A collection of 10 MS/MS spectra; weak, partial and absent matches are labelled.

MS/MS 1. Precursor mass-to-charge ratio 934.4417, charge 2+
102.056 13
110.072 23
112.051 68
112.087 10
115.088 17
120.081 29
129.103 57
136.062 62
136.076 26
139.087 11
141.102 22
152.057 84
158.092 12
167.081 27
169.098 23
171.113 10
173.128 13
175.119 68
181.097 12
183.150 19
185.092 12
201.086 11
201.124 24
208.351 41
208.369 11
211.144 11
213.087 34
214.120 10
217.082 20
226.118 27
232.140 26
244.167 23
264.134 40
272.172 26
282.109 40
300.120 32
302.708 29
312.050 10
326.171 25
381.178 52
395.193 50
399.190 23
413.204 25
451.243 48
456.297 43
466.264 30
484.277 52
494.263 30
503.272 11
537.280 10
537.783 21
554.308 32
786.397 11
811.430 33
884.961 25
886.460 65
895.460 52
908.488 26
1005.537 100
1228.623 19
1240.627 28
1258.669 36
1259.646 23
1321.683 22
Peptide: LPDSVPSS[Phospho]PPPEEPLAR
Assignment confidence: 85%
Not ruled out: LPDSVPS[Phospho]SPPPEEPLAR (prob. 5%); LPDS[Phospho]VPSSPPPEEPLAR (prob. 5%)
Share of listed intensity explained: 31%
Protein match: Chromatin remodeling factor 5-1 (crf5-1, Q7SAC4)
Position in protein: 23-39
Organism: Neurospora crassa
Precursor neutral mass: 1866.869 Da
Order not fixed by the main ion series: L1-P2, V5-S8, P11-E13, P14-A16
Annotated peaks for the first candidate: 102.056 (imm E) | 112.087 (imm R-17) | 158.092 (y1-17) | 175.119 (y1) | 183.150 (a2) | 211.144 (b2) | 282.109 (int(PDS-18)) | 300.120 (int(PDS)) | 326.171 (b3) | 395.193 (b4-18) | 399.190 (int(PDSV)) | 413.204 (b4) | 456.297 (y4) | 494.263 (b5-18) | 503.272 (y9^2) | 537.783 (y10-98^2) | 811.430 (y7) | 908.488 (y8) | 1005.537 (y9)

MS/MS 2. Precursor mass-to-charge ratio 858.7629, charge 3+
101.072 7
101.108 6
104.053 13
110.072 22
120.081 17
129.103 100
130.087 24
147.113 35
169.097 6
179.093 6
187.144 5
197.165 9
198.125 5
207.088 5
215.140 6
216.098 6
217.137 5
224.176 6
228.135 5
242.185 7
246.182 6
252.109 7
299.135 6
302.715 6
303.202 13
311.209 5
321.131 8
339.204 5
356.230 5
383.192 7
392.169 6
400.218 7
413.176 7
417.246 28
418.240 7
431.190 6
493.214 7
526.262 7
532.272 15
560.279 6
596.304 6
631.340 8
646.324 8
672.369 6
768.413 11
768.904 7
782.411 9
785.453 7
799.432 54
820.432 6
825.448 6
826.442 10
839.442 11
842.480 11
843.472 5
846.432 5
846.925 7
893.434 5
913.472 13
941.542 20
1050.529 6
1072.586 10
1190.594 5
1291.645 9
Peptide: KLNSQTIGVMITAS[Phospho]HNPAVDNGVK
Assignment confidence: 95%
Share of listed intensity explained: 77%
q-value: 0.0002
Protein match: Phosphoacetylglucosamine mutase (NCU07458, Q7SD48)
Position in protein: 57-80
Organism: Neurospora crassa
Precursor neutral mass: 2573.267 Da
Order not fixed by the main ion series: K1-L2, S4-T6, I11-S14, P17-A18
Annotated peaks: 101.072 (imm Q) | 101.108 (a1) | 104.053 (imm M) | 110.072 (imm H) | 129.103 (y1-18) | 130.087 (y1-17) | 147.113 (y1) | 169.097 (int(PA)) | 187.144 (int(TI-28)) | 215.140 (int(TI)) | 216.098 (int(SQ)) | 224.176 (b2-18) | 228.135 (int(LN)) | 242.185 (b2) | 246.182 (y2) | 252.109 (int(HN)) | 303.202 (y3) | 339.204 (b3-17) | 356.230 (b3) | 383.192 (int(PAVD)) | 400.218 (y8^2) | 417.246 (y4) | 431.190 (int(NSQT)) | 532.272 (y5) | 560.279 (y11-98^2) | 631.340 (y6) | 646.324 (y13-98^2) | 672.369 (b6) | 782.411 (y8-17) | 785.453 (b7) | 799.432 (y8) | 825.448 (b8-17) | 839.442 (b16-98^2) | 842.480 (b8) | 846.432 (y17-98^2) | 913.472 (y9) | 941.542 (b9) | 1050.529 (y10) | 1072.586 (b10) | 1190.594 (y12-98) | 1291.645 (y13-98)

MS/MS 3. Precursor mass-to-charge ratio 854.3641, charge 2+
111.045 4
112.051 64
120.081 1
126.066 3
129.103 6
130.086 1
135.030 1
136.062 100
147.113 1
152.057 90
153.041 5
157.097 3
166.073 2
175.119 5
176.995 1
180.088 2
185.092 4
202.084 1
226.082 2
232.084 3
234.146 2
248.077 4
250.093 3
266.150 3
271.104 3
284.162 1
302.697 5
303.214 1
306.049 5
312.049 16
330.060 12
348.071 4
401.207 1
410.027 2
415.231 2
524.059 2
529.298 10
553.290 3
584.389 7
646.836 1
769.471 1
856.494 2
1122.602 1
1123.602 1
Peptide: S[Phospho]NSTSS[Phospho]QSGQPALKR
Assignment confidence: 20%
Not ruled out: SNS[Phospho]TSS[Phospho]QSGQPALKR (prob. 15%); S[Phospho]NSTS[Phospho]SQSGQPALKR (prob. 10%); SNS[Phospho]TS[Phospho]SQSGQPALKR (prob. 5%)
Precursor neutral mass: 1706.714 Da
Annotated peaks for the first candidate: 175.119 (y1) | 271.104 (b3-98) | 303.214 (y2) | 584.389 (y5) | 769.471 (y7) | 856.494 (y8)

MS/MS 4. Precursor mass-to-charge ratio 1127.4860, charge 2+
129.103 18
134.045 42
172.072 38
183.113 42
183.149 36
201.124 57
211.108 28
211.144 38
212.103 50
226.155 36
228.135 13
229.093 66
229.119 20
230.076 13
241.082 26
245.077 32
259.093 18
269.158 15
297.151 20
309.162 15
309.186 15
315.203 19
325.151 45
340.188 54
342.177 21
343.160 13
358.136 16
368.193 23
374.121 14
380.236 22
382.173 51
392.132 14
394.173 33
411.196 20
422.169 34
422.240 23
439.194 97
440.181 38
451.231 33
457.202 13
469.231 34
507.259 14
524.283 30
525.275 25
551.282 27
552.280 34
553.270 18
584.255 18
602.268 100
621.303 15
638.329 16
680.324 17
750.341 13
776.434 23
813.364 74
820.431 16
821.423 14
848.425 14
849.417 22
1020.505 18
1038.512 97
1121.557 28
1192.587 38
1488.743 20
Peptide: EVNGGLAS[Phospho]GVAT[Phospho]PKPNPLEED
Assignment confidence: 99%
Share of listed intensity explained: 70%
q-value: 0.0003
Protein match: Phospho-2-dehydro-3-deoxyheptonate aldolase (aro-6, Q7S715)
Position in protein: 359-379
Organism: Neurospora crassa
Precursor neutral mass: 2252.957 Da
Order not fixed by the main ion series: E1-V2, L6-T12, P13-K14, P15-N16, P17-L18
Annotated peaks: 134.045 (y1) | 172.072 (int(NG)) | 183.149 (int(PL-28)) | 201.124 (a2) | 211.108 (b2-18) | 211.144 (int(PL)) | 212.103 (int(PN)) | 226.155 (int(PK)) | 228.135 (int(GGL)) | 229.093 (int(NGG)) | 229.119 (b2) | 241.082 (int(EE-18)) | 245.077 (y2-18) | 259.093 (int(EE)) | 325.151 (b3-18) | 340.188 (int(PLE)) | 342.177 (int(NGGL)) | 343.160 (b3) | 374.121 (y3-18) | 382.173 (b4-18) | 392.132 (y3) | 422.240 (int(PNPL)) | 439.194 (b5-18) | 440.181 (b5-17) | 457.202 (b5) | 469.231 (int(PLEE)) | 551.282 (int(PNPLE)) | 552.280 (b6-18) | 584.255 (y5-18) | 602.268 (y5) | 680.324 (int(PNPLEE)) | 813.364 (y7) | 1020.505 (y9-18) | 1038.512 (y9) | 1121.557 (y10-98) | 1192.587 (y11-98)

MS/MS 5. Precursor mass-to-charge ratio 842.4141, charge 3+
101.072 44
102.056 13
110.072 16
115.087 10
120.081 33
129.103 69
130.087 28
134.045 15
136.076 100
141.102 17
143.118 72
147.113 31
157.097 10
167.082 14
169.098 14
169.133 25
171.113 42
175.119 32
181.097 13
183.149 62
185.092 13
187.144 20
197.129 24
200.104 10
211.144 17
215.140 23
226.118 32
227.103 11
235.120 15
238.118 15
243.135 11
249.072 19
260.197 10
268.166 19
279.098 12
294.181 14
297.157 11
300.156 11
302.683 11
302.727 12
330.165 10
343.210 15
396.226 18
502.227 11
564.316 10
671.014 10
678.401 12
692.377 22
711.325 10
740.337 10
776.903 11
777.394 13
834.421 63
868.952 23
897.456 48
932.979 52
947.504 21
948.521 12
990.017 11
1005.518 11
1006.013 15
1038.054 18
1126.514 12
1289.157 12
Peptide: LTDYKSS[Phospho]PHVEAAVIPETTSTAK
Assignment confidence: 45%
Not ruled out: LTDY[Phospho]KSSPHVEAAVIPETTSTAK (prob. 25%); LTDYKS[Phospho]SPHVEAAVIPETTSTAK (prob. 15%)
Protein match: 3-isopropylmalate dehydratase (leu-2, Q7RZ87)
Position in protein: 480-502
Organism: Neurospora crassa
Precursor neutral mass: 2524.220 Da
Annotated peaks for the first candidate: 102.056 (imm E) | 110.072 (imm H) | 129.103 (y1-18) | 130.087 (y1-17) | 136.076 (imm Y) | 147.113 (y1) | 187.144 (a2) | 197.129 (b2-18) | 215.140 (b2) | 300.156 (int(VEA)) | 330.165 (b3) | 740.337 (b13^2) | 834.421 (y8) | 947.504 (y9)

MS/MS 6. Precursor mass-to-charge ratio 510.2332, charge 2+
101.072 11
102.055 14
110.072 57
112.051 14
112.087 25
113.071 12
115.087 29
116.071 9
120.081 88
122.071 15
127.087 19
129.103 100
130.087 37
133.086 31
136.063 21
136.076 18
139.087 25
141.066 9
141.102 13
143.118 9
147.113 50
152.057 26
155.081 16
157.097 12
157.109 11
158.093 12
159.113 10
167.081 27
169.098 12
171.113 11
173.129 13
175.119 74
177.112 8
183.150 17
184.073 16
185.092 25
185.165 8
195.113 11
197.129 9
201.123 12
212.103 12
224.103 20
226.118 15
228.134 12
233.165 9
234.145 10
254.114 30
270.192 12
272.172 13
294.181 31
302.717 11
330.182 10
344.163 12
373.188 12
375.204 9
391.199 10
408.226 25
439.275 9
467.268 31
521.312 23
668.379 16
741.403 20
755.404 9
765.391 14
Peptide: S[Phospho]PSFLNFK
Assignment confidence: 95%
Share of listed intensity explained: 35%
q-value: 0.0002
Protein match: Zinc metalloproteinase (NCU02415, Q7S4E4)
Position in protein: 2-9
Organism: Neurospora crassa
Precursor neutral mass: 1018.452 Da
Order not fixed by the main ion series: S1-P2
Annotated peaks: 120.081 (imm F) | 129.103 (y1-18) | 130.087 (y1-17) | 147.113 (y1) | 167.081 (b2-98) | 254.114 (b3-98) | 294.181 (y2) | 375.204 (int(FLN)) | 391.199 (y3-17) | 408.226 (y3) | 521.312 (y4) | 668.379 (y5) | 755.404 (y6)

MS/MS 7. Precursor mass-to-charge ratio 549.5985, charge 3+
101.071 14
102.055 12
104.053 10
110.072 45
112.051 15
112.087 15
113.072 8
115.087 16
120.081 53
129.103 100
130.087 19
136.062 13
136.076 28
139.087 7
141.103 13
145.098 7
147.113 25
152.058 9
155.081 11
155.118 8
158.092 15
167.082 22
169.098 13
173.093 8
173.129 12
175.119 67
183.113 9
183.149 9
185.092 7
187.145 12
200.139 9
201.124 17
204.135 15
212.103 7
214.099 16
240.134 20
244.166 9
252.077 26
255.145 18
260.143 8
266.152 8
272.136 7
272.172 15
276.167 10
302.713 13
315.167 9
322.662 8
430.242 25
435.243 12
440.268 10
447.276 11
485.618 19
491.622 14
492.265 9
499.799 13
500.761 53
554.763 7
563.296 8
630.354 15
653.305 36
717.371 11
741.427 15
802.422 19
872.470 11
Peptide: ATLTGTFS[Phospho]SASISAPR
Assignment confidence: 40%
Not ruled out: ATLTGTFSS[Phospho]ASISAPR (prob. 20%); ATLTGT[Phospho]FSSASISAPR (prob. 15%); ATLT[Phospho]GTFSSASISAPR (prob. 10%)
Protein match: 18S rRNA aminocarboxypropyltransferase (TSR3, Q7S5I3)
Position in protein: 403-418
Organism: Neurospora crassa
Precursor neutral mass: 1645.774 Da
Annotated peaks for the first candidate: 112.087 (imm R-17) | 120.081 (imm F) | 145.098 (a2) | 155.081 (b2-18) | 158.092 (y1-17) | 173.093 (b2) | 175.119 (y1) | 255.145 (y2-17) | 272.172 (y2) | 430.242 (y4) | 630.354 (y6)

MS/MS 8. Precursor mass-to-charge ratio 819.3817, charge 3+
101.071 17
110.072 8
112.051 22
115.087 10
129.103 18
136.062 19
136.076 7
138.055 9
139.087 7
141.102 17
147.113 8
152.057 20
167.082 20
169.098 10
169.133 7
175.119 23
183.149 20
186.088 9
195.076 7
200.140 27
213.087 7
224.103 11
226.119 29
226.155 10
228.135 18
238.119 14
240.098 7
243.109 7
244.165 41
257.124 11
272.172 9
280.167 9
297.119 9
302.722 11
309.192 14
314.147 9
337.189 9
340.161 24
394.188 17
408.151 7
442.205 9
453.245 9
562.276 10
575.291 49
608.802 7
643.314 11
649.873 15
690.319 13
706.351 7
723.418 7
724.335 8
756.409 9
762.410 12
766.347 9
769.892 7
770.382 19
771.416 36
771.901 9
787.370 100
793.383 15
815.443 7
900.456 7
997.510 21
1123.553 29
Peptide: ANQQLNNPQNIGS[Phospho]PLPDSAQNR
Assignment confidence: 90%
Share of listed intensity explained: 37%
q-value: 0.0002
Protein match: SOM1 protein (NCU05791, V5IKI4)
Position in protein: 494-515
Organism: Neurospora crassa
Precursor neutral mass: 2455.123 Da
Order not fixed by the main ion series: A1-N2, L5-S13, S18-N21
Annotated peaks: 101.071 (imm Q) | 175.119 (y1) | 186.088 (b2) | 297.119 (b3-17) | 314.147 (b3) | 340.161 (int(NPQ)) | 394.188 (y7^2) | 442.205 (b4) | 453.245 (int(PQNI)) | 562.276 (y11-98^2) | 575.291 (y5) | 690.319 (y6) | 766.347 (b7-17) | 787.370 (y7) | 900.456 (y8) | 997.510 (y9) | 1123.553 (y11-98)

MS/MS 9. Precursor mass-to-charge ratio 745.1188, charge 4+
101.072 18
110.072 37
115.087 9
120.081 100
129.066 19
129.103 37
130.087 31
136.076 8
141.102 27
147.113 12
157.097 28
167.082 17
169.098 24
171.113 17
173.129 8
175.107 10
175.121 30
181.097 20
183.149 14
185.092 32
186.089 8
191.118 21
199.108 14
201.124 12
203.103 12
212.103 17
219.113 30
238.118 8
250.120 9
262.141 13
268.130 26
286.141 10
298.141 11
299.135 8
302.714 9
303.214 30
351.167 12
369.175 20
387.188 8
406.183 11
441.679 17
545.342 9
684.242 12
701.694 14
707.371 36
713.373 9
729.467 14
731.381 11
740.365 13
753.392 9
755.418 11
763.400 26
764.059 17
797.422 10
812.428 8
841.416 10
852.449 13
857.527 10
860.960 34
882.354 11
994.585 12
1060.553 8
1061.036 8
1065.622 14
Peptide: LGHSEFGLPIQSAAPST[Phospho]PGTPVDSTFKR
Assignment confidence: 25%
Not ruled out: LGHSEFGLPIQSAAPS[Phospho]TPGTPVDSTFKR (prob. 15%); LGHSEFGLPIQSAAPSTPGT[Phospho]PVDSTFKR (prob. 10%); LGHSEFGLPIQS[Phospho]AAPSTPGTPVDSTFKR (prob. 5%)
Precursor neutral mass: 2976.446 Da
Annotated peaks for the first candidate: 101.072 (imm Q) | 110.072 (imm H) | 120.081 (imm F) | 171.113 (b2) | 175.121 (y1) | 303.214 (y2) | 753.392 (y6) | 841.416 (b8) | 852.449 (y7)

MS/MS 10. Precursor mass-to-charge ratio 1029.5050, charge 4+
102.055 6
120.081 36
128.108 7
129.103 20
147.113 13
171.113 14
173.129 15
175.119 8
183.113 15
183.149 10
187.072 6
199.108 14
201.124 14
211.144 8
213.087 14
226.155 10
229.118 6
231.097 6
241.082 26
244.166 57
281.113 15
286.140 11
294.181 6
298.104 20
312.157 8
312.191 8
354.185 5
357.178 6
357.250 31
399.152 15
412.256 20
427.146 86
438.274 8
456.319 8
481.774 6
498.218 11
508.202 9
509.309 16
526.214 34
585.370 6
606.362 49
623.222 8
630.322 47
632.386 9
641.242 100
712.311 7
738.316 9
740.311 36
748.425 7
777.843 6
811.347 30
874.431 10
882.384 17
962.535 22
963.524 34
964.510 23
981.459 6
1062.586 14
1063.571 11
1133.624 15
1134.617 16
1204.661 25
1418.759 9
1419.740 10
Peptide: VTETESARPIS[Phospho]SGGVEDEVAPTS[Phospho]PIKLEIPTSAPPPPAK
Assignment confidence: 20%
Not ruled out: VTETESARPISS[Phospho]GGVEDEVAPTS[Phospho]PIKLEIPTSAPPPPAK (prob. 15%); VTETESARPISSGGVEDEVAPT[Phospho]S[Phospho]PIKLEIPTSAPPPPAK (prob. 5%)
Precursor neutral mass: 4113.991 Da
Annotated peaks for the first candidate: 102.055 (imm E) | 129.103 (y1-18) | 147.113 (y1) | 173.129 (a2) | 183.113 (b2-18) | 201.124 (b2) | 312.157 (b3-18) | 412.256 (y4) | 481.774 (y10^2) | 509.309 (y5) | 606.362 (y6) | 874.431 (b8) | 962.535 (y10) | 1204.661 (y12)

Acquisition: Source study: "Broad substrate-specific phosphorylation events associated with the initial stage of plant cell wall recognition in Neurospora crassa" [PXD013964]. Species: Neurospora crassa. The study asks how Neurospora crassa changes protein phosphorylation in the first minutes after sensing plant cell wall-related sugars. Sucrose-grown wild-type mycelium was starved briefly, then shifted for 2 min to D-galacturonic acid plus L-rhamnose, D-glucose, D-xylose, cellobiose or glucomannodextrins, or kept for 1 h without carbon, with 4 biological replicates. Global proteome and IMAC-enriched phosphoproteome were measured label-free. Protease used: trypsin. Instrument for these spectra: Q Exactive.